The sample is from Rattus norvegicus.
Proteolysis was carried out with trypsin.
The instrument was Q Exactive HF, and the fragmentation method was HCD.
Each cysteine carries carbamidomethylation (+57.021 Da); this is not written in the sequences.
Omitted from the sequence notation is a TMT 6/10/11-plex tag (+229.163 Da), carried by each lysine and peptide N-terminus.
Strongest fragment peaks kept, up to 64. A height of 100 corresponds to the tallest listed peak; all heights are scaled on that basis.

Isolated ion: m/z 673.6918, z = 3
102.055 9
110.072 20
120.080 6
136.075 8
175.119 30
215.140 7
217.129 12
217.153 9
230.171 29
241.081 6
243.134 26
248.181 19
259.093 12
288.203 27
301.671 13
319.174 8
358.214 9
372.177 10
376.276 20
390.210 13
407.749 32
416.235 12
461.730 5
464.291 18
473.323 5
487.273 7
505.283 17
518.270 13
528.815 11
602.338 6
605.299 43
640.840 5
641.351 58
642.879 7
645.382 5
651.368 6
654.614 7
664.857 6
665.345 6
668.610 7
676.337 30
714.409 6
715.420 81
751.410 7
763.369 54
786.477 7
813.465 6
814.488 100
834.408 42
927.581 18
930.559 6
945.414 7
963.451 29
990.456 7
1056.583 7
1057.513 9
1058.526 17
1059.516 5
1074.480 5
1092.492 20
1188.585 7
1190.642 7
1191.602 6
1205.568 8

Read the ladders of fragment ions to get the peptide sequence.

With a charge of 3+, the precursor at m/z 673.6918 amounts to 2018.054 Da as a neutral molecule.

The y ladder begins at 19.018 (water plus a proton) and is read from the C-terminus:
y1 175.119: +156.101 = R
y3 319.174: +144.055 = a gap, perhaps G + S
y4 390.210: +71.036 = A
y5 518.270: +128.060 = Q
y6 605.299: +87.029 = S
y7 676.337: +71.038 = A
y8 763.369: +87.032 = S
y9 834.408: +71.039 = A
y10 963.451: +129.043 = E
y11 1092.492: +129.041 = E
y12 1205.568: +113.076 = L/I
Last y -> MH+ (whole peptide): 813.49 = an open gap

b series, read from the N-terminus, beginning at a proton (1.007):
b ion 505.283: +504.276 = a gap, perhaps F + Q, or M(+15.99) + Q, after taking off the terminal +229.16
b ion 602.338: +97.055 = P
b ion 715.420: +113.082 = L/I
b ion 814.488: +99.068 = V
b ion 927.581: +113.093 = L/I

From these steps alone: <gap 504.276>PLVLEEASASQA<gap 144.055>R. L stands for leucine or isoleucine, which have the same mass.

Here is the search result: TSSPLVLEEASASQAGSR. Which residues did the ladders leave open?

Gap 504.276 -> (tmt)-TSS (504.275)
Gap 144.055 -> GS (144.053)
The whole peptide comes to 2018.048 Da, against 2018.054 measured.

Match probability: 99%
Assignments: 102.055: imm E, 175.119: y1, 215.140: LE-CO internal, 230.171: intact tag, 241.081: EE-H2O internal, 243.134: LE internal, 259.093: EE internal, 319.174: y3, 372.177: LEE internal, 390.210: y4, 487.273: b3-H2O, 505.283: b3, 518.270: y5, 602.338: b4, 605.299: y6, 676.337: y7, 715.420: b5, 763.369: y8, 814.488: b6, 834.408: y9, 927.581: b7, 963.451: y10, 1074.480: y11-H2O, 1092.492: y11, 1205.568: y12